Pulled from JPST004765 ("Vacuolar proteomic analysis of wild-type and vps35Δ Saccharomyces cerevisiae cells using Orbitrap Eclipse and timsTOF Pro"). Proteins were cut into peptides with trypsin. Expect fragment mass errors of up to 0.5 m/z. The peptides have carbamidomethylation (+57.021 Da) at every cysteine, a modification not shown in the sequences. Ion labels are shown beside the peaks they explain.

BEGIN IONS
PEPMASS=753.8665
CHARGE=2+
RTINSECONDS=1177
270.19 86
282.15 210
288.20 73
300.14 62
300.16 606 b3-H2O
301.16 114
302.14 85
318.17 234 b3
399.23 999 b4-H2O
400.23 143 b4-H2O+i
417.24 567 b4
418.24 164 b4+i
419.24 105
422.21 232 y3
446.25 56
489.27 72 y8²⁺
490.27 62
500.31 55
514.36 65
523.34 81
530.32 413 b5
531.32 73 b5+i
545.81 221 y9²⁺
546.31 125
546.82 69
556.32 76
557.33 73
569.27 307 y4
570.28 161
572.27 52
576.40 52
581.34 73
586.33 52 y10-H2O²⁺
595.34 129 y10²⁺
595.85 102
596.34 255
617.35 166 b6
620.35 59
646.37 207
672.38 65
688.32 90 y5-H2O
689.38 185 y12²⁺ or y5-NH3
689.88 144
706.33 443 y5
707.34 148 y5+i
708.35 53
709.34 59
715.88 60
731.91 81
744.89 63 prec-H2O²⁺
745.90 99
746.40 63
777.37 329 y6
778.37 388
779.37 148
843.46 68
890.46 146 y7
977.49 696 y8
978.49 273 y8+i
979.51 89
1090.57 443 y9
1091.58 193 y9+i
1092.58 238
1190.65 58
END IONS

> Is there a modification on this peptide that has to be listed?
Yes, it has acetylation on the N-terminus.

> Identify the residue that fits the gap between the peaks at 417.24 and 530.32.
Measured gap 113.08 versus residue mass 113.08: a match to leucine or isoleucine (L/I).

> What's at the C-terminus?
Lysine, K.

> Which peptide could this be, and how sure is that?
1. [Acetyl]-SSTVISLAHFCDK	99%